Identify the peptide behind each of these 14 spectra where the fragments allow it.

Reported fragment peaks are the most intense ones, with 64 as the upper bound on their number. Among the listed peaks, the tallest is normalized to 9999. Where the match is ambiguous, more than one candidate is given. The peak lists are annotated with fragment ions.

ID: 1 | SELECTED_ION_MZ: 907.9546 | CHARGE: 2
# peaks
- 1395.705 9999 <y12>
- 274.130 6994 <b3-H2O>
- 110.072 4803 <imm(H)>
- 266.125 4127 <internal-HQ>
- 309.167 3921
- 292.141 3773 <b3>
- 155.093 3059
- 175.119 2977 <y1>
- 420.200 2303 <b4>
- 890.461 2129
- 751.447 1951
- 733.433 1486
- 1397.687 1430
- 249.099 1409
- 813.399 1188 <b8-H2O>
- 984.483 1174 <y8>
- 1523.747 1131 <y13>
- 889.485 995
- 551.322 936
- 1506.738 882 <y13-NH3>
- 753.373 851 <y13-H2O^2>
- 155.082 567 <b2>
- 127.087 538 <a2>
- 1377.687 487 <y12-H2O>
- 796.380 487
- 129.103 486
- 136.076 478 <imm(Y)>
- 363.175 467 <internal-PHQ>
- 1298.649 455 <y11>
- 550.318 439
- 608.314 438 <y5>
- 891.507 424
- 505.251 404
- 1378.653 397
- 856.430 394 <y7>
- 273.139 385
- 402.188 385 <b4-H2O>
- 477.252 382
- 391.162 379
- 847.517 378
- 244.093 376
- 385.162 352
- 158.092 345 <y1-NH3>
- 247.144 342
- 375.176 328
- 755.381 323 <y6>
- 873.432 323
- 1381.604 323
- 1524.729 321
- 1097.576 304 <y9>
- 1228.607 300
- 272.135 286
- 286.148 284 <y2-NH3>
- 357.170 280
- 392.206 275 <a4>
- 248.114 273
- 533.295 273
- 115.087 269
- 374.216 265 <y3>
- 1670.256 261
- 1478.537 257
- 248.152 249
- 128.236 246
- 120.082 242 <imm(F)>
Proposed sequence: GPHQPSNLQTFYAAQR
Probability correct: 99%
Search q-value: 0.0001
Organism: Neurospora crassa

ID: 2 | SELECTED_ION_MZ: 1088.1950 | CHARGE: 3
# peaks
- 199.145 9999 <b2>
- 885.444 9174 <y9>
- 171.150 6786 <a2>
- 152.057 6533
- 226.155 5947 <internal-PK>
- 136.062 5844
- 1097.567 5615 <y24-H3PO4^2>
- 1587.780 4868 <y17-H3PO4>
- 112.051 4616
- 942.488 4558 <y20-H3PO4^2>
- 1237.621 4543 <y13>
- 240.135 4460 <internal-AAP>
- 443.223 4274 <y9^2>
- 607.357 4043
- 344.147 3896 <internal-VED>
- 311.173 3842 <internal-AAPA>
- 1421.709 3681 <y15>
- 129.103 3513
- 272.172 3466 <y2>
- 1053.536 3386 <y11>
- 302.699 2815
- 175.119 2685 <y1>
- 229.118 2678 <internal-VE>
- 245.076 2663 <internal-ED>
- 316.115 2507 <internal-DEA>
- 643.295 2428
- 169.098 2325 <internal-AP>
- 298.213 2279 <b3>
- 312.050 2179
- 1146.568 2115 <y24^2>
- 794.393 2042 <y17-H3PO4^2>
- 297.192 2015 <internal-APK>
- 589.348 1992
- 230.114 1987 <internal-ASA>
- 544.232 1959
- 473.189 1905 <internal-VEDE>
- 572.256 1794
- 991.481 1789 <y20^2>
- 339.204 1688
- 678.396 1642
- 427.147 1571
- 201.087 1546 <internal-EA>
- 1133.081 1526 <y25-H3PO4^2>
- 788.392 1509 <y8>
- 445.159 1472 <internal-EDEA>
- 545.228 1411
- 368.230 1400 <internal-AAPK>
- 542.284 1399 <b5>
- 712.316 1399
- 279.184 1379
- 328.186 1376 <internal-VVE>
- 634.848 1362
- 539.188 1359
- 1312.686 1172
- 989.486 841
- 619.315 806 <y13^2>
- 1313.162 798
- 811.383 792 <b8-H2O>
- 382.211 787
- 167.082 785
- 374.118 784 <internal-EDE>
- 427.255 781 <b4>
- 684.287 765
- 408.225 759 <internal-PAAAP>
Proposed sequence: VVVEDEASAAPAAAPKAPS[+79.9663]PSPSPAPPSGSSTPR
Probability correct: 85%
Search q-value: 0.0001
Organism: Neurospora crassa

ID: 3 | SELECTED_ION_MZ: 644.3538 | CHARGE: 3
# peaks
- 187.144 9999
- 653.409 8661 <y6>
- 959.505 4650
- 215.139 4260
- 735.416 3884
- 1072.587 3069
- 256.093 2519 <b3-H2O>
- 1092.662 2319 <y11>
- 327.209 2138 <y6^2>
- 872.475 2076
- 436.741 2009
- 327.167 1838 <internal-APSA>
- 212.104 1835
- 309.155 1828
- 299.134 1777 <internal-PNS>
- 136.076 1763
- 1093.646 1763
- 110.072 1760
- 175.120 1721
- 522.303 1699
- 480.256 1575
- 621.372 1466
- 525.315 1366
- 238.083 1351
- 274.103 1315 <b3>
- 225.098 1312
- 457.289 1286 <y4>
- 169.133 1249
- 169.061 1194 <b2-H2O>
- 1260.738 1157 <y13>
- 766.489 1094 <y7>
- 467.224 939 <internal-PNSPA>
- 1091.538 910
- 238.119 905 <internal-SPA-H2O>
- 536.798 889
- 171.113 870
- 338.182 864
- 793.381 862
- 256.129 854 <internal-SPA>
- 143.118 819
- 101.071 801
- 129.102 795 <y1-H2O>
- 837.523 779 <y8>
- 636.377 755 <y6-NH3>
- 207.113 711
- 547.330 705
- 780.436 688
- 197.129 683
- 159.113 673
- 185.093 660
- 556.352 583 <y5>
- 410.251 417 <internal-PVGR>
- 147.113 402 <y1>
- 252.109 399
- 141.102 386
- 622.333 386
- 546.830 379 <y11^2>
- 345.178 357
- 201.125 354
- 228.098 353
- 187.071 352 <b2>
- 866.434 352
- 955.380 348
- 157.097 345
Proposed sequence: EGSVPNSPAPSAALPVGRPK
Probability correct: 90%
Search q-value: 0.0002
Organism: Neurospora crassa

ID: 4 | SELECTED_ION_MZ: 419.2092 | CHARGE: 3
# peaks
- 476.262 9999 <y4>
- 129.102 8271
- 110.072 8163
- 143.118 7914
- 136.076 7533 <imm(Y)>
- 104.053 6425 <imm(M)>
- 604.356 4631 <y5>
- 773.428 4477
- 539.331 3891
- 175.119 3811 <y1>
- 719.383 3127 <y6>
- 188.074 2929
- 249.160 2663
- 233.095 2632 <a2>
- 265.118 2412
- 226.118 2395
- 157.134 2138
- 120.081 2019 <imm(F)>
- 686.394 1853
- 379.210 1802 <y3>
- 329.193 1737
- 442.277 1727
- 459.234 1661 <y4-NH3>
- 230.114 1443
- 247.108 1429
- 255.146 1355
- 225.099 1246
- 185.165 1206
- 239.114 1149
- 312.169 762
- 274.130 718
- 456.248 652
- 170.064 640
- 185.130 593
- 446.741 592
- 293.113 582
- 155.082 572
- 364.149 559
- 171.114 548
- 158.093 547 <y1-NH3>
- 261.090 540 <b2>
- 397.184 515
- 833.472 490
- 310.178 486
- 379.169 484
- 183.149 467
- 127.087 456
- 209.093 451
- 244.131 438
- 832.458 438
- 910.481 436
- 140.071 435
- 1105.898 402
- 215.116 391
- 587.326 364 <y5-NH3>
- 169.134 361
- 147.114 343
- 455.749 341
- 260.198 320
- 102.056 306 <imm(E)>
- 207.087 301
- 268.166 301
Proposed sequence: MEYLDKPGFR
Probability correct: 99%
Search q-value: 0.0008
Organism: Neurospora crassa

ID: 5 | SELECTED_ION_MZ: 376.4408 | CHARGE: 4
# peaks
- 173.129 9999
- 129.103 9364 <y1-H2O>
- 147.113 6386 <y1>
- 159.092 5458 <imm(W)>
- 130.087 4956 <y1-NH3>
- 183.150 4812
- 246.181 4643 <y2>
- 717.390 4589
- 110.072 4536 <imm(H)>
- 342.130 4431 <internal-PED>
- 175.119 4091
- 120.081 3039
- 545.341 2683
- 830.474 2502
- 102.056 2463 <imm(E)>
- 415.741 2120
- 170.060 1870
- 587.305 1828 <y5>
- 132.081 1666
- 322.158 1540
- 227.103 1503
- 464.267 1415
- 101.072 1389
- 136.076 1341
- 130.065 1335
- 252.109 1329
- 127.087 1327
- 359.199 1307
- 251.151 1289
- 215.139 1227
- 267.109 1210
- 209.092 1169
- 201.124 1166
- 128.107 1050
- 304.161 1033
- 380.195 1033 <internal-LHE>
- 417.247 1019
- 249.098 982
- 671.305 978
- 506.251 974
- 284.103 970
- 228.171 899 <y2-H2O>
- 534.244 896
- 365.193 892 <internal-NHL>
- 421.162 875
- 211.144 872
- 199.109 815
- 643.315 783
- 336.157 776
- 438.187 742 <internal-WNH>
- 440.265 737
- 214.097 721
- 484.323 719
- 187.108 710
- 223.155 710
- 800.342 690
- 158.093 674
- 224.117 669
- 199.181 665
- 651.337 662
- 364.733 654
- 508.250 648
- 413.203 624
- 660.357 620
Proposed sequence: VWNHLHEPEDVK
Probability correct: 90%
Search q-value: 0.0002
Organism: Neurospora crassa

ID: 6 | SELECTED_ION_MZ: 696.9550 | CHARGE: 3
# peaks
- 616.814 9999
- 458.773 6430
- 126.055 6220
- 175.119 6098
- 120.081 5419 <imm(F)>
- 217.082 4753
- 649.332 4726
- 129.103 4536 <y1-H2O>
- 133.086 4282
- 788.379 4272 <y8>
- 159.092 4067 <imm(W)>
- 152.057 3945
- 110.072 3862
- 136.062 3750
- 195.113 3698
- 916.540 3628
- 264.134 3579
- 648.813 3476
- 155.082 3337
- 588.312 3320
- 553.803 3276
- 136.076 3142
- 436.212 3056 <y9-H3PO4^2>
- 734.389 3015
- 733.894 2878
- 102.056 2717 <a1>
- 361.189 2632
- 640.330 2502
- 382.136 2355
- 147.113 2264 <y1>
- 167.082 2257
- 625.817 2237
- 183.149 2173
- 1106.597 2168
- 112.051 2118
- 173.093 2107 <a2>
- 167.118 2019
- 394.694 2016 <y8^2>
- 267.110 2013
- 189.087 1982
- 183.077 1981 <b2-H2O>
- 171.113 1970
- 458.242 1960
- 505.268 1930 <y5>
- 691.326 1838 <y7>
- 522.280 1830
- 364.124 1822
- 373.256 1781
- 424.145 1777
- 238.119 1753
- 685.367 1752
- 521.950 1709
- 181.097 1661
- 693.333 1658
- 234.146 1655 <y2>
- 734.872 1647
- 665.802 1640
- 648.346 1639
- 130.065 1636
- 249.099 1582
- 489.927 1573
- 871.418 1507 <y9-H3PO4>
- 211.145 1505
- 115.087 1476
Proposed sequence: EADSGFWEPTT[+79.9663]PGEAEASK
Probability correct: 85%
Organism: Neurospora crassa

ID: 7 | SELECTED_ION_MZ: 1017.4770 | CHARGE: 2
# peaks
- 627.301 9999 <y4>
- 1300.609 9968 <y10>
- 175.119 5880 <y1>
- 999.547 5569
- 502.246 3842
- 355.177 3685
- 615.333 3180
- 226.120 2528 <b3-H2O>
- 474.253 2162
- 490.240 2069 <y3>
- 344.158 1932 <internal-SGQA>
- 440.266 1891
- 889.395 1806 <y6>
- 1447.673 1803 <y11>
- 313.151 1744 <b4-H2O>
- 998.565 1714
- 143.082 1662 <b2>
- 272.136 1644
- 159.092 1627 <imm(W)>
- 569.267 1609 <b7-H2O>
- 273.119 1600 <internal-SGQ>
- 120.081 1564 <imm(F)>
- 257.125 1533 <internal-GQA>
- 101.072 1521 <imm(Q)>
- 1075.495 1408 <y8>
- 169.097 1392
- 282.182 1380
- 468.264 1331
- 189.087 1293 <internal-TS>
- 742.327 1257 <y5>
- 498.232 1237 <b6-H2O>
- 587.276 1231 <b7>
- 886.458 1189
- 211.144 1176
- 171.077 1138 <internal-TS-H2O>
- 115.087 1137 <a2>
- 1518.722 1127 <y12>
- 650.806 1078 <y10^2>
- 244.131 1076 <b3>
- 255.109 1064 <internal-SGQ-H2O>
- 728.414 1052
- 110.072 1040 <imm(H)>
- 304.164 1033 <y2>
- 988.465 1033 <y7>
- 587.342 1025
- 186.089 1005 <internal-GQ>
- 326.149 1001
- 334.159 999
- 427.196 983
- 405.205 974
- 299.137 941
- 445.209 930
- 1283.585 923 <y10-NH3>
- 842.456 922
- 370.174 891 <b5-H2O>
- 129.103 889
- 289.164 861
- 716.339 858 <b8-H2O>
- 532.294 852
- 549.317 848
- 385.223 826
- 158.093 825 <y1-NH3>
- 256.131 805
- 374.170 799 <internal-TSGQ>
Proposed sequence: AATSGQAFPQSVFDHWER
Probability correct: 99%
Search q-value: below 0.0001
Organism: Neurospora crassa

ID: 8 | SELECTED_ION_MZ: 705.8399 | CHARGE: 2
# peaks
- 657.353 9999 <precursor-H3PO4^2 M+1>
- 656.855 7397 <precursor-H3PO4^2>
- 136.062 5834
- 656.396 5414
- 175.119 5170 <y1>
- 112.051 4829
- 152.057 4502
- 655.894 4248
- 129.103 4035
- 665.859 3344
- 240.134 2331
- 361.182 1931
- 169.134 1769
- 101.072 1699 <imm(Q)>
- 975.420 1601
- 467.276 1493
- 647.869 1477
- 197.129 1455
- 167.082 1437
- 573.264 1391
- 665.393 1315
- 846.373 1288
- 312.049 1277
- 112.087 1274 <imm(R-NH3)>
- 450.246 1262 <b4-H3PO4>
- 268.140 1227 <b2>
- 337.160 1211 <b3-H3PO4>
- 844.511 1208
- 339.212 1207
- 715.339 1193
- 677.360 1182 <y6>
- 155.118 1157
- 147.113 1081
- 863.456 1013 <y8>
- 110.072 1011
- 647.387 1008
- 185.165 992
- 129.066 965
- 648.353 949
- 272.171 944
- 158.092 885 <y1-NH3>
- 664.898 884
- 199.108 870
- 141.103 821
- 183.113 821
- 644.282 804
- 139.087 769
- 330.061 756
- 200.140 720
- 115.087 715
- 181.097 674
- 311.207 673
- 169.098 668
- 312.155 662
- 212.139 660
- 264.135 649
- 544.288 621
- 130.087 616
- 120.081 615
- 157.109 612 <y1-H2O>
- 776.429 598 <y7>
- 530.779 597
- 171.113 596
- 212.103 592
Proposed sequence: [-17.0265]-QRS[+79.9663]LSVTSQVSR
Probability correct: 98%
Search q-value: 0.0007
Organism: Neurospora crassa

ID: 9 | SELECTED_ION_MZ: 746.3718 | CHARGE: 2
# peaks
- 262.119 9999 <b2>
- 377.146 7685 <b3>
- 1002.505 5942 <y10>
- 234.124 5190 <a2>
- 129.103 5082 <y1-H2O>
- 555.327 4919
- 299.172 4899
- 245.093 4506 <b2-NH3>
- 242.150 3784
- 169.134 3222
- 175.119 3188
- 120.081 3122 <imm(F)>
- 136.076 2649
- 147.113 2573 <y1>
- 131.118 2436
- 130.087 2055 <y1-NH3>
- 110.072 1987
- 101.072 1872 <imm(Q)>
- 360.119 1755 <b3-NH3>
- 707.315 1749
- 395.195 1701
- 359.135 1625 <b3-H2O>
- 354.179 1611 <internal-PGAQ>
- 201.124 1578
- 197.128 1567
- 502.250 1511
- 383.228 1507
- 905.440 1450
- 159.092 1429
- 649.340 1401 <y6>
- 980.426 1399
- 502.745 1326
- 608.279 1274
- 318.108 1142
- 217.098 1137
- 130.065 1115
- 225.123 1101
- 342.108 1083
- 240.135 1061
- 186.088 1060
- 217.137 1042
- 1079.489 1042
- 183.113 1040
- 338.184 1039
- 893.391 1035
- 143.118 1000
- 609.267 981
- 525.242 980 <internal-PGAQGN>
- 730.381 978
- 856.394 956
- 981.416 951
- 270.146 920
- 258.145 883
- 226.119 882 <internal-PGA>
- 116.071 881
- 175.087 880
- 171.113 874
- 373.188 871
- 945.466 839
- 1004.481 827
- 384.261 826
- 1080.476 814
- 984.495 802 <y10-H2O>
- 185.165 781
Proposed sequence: NFDLPGAQGNTMVK
Probability correct: 90%
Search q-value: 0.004
Organism: Neurospora crassa

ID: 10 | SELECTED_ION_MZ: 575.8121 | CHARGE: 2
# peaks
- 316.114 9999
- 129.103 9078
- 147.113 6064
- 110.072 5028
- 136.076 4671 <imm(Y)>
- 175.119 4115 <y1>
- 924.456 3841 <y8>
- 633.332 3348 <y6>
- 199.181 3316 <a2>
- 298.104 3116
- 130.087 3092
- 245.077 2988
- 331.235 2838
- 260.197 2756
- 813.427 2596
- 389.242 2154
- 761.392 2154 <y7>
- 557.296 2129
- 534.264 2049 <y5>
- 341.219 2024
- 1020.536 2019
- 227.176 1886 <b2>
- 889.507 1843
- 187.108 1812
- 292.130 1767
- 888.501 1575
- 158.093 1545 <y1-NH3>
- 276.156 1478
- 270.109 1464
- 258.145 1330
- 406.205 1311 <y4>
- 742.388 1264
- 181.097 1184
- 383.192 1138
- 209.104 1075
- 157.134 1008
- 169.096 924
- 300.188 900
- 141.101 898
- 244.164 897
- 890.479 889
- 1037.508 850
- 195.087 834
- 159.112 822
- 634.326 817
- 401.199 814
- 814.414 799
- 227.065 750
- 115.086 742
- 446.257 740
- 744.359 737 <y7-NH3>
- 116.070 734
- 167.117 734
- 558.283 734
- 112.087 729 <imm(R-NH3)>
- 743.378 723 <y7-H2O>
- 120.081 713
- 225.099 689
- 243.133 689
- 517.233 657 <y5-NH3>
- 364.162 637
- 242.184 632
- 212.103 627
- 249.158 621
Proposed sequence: ILYQVQSSGR
Probability correct: 99%
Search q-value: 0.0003
Organism: Neurospora crassa

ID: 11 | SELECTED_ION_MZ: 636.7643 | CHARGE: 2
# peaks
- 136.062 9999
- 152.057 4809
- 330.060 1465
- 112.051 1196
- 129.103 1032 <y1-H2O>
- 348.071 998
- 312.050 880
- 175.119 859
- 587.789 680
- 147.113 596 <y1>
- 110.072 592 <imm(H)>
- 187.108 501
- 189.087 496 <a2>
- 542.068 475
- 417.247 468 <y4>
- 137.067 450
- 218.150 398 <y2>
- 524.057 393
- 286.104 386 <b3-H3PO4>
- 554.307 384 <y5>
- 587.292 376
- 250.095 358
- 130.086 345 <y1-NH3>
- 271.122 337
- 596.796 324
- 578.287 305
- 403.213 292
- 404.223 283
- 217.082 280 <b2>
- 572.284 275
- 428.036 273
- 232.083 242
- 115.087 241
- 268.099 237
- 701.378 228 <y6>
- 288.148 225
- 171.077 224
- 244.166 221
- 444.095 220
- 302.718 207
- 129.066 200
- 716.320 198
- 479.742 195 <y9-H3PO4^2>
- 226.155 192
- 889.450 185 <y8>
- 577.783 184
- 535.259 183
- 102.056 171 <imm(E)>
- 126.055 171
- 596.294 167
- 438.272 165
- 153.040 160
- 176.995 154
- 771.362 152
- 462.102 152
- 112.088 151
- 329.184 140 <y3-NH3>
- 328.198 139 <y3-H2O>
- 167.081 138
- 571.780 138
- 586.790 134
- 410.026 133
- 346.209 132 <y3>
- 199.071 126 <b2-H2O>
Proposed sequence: SES[+79.9663]STFHAQAK
Probability correct: 90%
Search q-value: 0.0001
Organism: Neurospora crassa

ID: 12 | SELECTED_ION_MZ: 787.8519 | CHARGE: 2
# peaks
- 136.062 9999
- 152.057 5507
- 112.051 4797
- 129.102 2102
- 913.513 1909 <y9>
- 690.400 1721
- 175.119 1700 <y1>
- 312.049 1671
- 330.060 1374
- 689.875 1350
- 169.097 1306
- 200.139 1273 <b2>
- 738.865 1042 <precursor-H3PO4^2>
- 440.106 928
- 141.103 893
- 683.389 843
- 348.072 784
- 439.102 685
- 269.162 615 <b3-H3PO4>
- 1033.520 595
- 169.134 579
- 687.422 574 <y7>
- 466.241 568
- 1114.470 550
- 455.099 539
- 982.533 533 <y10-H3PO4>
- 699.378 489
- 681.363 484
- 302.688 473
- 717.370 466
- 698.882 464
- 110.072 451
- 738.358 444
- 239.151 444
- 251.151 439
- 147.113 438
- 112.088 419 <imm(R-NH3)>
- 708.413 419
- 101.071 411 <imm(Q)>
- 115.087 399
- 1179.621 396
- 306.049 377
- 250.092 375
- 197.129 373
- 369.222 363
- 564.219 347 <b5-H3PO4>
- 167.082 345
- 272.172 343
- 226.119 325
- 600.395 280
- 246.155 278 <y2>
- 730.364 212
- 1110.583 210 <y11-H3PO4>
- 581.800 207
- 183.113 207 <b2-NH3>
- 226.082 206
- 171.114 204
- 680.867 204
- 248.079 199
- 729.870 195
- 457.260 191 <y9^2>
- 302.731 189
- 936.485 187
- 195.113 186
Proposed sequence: KAS[+79.9663]QS[+79.9663]PESGVVVAR
Probability correct: 99%
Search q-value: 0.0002
Organism: Neurospora crassa

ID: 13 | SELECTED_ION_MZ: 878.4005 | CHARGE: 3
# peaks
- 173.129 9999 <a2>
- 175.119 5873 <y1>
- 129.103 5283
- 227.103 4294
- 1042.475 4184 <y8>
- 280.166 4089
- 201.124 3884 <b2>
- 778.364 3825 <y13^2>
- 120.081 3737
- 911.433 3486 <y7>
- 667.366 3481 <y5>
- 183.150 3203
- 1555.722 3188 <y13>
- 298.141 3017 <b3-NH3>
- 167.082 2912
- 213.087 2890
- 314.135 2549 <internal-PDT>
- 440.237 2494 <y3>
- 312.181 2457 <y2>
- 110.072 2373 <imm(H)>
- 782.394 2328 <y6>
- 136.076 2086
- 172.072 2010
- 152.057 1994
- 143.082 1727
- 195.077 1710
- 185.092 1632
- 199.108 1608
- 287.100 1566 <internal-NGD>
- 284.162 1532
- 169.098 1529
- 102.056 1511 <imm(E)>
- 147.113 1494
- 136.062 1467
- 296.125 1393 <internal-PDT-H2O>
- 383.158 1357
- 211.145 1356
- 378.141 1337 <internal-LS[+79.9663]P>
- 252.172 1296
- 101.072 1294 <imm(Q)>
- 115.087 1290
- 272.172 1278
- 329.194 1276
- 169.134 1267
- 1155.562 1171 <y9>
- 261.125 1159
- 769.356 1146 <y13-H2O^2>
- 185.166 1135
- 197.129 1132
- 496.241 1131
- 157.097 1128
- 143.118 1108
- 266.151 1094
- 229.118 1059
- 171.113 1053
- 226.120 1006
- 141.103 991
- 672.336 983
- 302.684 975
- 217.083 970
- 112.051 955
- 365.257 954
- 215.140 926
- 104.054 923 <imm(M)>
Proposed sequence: SLNGDTLS[+79.9663]PIPDTSLMEDNIQHR
Probability correct: 75%
Lower-ranked matches: SLNGDT[+79.9663]LSPIPDTSLMEDNIQHR, 15%
Organism: Neurospora crassa

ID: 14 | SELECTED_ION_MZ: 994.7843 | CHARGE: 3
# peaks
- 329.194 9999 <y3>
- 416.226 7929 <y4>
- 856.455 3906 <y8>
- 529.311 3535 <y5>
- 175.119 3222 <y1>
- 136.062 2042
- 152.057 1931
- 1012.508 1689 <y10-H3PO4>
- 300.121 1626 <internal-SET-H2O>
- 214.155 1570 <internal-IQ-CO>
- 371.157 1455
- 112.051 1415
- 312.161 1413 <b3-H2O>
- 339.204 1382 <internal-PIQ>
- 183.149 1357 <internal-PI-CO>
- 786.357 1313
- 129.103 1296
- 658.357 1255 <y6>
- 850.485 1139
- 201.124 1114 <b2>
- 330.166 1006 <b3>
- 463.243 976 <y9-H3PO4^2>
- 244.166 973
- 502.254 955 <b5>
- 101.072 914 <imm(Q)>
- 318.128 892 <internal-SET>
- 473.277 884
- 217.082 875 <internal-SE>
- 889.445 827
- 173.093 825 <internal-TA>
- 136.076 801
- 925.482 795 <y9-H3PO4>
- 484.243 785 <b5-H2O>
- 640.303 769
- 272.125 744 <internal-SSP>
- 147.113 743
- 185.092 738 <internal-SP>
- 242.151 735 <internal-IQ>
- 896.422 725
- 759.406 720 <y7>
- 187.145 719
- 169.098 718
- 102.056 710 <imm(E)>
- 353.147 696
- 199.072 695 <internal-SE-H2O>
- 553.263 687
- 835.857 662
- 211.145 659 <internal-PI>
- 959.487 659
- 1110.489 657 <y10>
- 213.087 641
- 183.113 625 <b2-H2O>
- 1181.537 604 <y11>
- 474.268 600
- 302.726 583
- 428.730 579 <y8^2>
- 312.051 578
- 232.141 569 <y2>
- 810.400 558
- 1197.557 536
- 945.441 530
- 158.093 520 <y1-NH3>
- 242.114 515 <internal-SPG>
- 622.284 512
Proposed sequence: LSETASSPIQNGTSEANNASS[+79.9663]PTELSPGR
Probability correct: 95%
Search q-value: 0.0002
Organism: Neurospora crassa

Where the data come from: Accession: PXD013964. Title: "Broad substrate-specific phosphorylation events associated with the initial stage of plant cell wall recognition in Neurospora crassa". The sample was prepared from Neurospora crassa. Peptides were produced with trypsin as the protease. Spectra from Q Exactive.